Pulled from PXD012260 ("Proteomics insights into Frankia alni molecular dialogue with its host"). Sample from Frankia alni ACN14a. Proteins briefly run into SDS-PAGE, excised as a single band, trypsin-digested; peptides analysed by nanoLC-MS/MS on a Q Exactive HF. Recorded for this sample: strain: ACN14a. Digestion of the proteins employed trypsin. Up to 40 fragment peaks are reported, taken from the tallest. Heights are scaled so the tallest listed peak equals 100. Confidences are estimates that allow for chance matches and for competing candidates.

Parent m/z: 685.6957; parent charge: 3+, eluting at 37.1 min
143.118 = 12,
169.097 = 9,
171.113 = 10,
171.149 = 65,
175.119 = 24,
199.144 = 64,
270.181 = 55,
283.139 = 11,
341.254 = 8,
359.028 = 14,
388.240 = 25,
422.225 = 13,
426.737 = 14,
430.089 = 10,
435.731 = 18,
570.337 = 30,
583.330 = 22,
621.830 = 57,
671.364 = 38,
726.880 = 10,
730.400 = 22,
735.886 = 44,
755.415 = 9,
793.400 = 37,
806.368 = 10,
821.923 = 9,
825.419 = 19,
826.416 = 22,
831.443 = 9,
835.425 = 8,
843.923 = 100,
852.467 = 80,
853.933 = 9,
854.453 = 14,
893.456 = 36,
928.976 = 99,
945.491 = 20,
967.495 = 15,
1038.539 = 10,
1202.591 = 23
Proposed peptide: VVAVTDEVGSGVVPATADGRR
Conf.: 0.90
Alternatives: none
Modified residues: none | Elemental formula: C86H147N27O31 | Calculated mass: 2054.0756 Da | Precursor neutral mass: 2054.065 Da | Order taken from the database: G9-V13, P14-D18, G19-R20
Marked peaks: [(143.118, "internal-VA-CO"), (169.097, "internal-PA"), (171.113, "internal-VA"), (171.149, "a2"), (175.119, "y1"), (199.144, "b2"), (270.181, "b3"), (388.240, "y3"), (422.225, "y8²⁺"), (621.830, "y13²⁺"), (671.364, "y14²⁺"), (726.880, "y15-H2O²⁺"), (735.886, "y15²⁺"), (793.400, "y16²⁺"), (826.416, "y8-NH3"), (843.923, "y17²⁺"), (893.456, "y18²⁺"), (928.976, "y19²⁺")]